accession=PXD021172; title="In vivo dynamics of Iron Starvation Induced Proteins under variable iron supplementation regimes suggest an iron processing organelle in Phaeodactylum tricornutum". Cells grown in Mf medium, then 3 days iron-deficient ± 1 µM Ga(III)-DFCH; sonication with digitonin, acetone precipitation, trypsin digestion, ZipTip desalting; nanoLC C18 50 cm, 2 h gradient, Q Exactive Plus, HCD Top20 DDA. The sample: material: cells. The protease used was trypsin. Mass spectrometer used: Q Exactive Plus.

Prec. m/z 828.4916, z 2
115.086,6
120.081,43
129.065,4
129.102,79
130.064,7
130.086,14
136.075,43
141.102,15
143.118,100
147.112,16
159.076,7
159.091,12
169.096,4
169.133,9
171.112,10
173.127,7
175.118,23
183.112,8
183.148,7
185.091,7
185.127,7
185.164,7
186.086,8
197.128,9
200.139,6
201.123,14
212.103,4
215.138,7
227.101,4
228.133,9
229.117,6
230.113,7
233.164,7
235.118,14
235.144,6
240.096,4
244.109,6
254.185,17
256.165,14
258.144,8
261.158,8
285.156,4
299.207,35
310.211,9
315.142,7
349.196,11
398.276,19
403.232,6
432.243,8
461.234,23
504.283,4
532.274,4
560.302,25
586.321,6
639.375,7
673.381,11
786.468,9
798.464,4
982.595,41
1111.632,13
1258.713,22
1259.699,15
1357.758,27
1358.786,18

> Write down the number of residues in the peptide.
14 amino acid residues.

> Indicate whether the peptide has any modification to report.
Yes, record carbamidomethylation on the N-terminus.

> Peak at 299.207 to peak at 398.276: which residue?
Here the gap is 99.069, a match for valine (V) with its residue mass of 99.068.

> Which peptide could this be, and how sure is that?
- (cam)-LKVFEPVLIVGQEK - high, 90%

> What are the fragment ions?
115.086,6 [?]
120.081,43 [Imm-F]
129.065,4 [?]
129.102,79 [y1-H2O]
130.064,7 [?]
130.086,14 [y1-NH3]
136.075,43 [?]
141.102,15 [?]
143.118,100 [a1]
147.112,16 [y1]
159.076,7 [?]
159.091,12 [?]
169.096,4 [?]
169.133,9 [PV-CO internal]
171.112,10 [b1]
173.127,7 [?]
175.118,23 [?]
183.112,8 [?]
183.148,7 [?]
185.091,7 [?]
185.127,7 [?]
185.164,7 [?]
186.086,8 [GQ internal]
197.128,9 [PV internal]
200.139,6 [?]
201.123,14 [?]
212.103,4 [?]
215.138,7 [?]
227.101,4 [EP internal]
228.133,9 [?]
229.117,6 [?]
230.113,7 [?]
233.164,7 [?]
235.118,14 [?]
235.144,6 [?]
240.096,4 [?]
244.109,6 [?]
254.185,17 [?]
256.165,14 [?]
258.144,8 [y2-H2O]
261.158,8 [?]
285.156,4 [VGQ internal]
299.207,35 [b2]
310.211,9 [PVL internal]
315.142,7 [?]
349.196,11 [?]
398.276,19 [b3]
403.232,6 [?]
432.243,8 [?]
461.234,23 [y4]
504.283,4 [KVFE internal]
532.274,4 [?]
560.302,25 [y5]
586.321,6 [?]
639.375,7 [?]
673.381,11 [y6]
786.468,9 [y7]
798.464,4 [?]
982.595,41 [y9]
1111.632,13 [y10]
1258.713,22 [y11]
1259.699,15 [?]
1357.758,27 [y12]
1358.786,18 [?]

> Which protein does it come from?
40S ribosomal protein S16 (PHATRDRAFT_17519, B7FPK3), residues 46 to 59.

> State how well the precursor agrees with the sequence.
+1.7 ppm, based on a calculated m/z of 828.4902.